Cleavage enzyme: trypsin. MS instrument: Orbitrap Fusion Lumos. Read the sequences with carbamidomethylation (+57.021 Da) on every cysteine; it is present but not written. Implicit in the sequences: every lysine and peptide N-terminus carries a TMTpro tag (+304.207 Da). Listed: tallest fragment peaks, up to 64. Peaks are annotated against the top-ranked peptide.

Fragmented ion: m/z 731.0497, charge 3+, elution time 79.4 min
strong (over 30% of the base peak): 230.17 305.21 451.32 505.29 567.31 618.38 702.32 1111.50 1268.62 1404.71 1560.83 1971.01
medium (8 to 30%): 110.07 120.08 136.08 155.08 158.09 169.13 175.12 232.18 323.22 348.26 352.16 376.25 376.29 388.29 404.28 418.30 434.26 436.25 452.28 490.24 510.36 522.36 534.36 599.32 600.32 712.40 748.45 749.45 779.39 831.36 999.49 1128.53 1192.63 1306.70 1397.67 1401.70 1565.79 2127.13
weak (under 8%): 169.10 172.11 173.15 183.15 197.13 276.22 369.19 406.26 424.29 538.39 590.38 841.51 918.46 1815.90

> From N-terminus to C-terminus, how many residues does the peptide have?
Residue count: 13.

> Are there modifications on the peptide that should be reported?
Yes (oxidation on M12).

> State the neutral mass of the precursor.
2190.127 Da, the result of (m/z minus 1.00728) times 3.

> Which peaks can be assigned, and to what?
F immonium 120.08 | tag ion 305.21 | PDR internal 369.19 | a1 424.29 | y1 451.32 | b1 452.28 | DRFA internal 490.24 | y2-CH4SO 534.36 | b2 567.31 | PDRFAD internal 702.32 | b4 779.39 | b5-NH3 918.46 | b8 1268.62 | b9 1397.67 | y11-CH4SO 1560.83

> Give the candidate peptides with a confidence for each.
FDPDRFADEPVM[+15.9949]K (0.99)